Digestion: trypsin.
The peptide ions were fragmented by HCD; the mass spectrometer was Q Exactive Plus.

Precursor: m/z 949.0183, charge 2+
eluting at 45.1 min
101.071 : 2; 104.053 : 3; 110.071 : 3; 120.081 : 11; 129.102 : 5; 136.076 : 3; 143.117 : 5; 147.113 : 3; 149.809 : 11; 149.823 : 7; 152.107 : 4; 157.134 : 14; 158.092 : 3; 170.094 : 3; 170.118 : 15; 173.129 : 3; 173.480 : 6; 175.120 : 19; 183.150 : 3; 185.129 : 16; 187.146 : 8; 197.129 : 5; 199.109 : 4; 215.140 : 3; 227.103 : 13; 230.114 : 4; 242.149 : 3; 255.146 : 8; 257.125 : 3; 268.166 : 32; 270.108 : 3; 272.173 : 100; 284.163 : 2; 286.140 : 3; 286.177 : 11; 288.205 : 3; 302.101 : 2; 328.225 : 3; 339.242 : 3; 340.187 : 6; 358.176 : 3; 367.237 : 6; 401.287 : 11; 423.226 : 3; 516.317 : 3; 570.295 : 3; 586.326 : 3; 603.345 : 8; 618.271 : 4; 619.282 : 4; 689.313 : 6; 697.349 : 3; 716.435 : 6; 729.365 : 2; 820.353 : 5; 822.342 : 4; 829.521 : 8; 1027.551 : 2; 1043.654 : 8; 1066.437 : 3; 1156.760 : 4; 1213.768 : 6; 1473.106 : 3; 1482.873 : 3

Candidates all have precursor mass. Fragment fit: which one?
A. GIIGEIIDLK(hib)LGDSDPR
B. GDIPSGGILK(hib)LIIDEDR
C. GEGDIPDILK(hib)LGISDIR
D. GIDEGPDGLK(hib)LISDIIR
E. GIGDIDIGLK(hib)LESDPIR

Answer: D, GIDEGPDGLK(hib)LISDIIR.

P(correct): 0.90
What each peak is: y_1 at 175.120, y_3 at 401.287, y_5 at 603.345, y_8 at 1043.654, y_7 at 829.521, y_6 at 716.435, y_10 at 1213.768, a_2 at 143.117, y_4 at 516.317, b_3 at 286.140, y_13 at 1482.873, y_1-NH3 at 158.092, y_2 at 288.205, y_5-NH3 at 586.326